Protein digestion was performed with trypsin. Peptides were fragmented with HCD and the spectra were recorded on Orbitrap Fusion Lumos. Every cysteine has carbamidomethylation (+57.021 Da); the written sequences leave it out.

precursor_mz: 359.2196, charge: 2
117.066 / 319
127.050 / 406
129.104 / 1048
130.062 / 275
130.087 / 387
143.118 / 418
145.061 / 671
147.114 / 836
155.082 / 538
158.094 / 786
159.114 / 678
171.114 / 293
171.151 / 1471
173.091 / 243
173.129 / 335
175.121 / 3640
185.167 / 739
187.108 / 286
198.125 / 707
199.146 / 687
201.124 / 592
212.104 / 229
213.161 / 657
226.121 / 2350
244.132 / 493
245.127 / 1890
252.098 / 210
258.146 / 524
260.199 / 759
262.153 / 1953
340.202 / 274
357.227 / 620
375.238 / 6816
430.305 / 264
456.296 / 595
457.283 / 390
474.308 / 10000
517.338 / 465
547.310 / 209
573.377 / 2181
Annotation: y1 (175.121), y2 (262.153), y3 (375.238), y4 (474.308), y5 (573.377), b2 (145.061), b3 (244.132), y1-NH3 (158.094), y2-NH3 (245.127), y3-H2O (357.227), y4-H2O (456.296), y4-NH3 (457.283), b2-H2O (127.050), b3-H2O (226.121), a2 (117.066), SV-CO internal (159.114), VV-CO internal (171.151), LS-CO internal (173.129), VL-CO internal (185.167), SV internal (187.108), VV internal (199.146), LS internal (201.124), VL internal (213.161)
Sequences that fit:
- GSVVLSR: firm, 98%
PTMs: none
Elemental formula: C30H56N10O10
Theoretical neutral mass: 716.4181 Da
Intensity explained: 83%
Backbone bonds with an ion: 5 of 6
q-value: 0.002
Measured neutral mass: 716.425 Da
Stretches of unproven order: G1-S2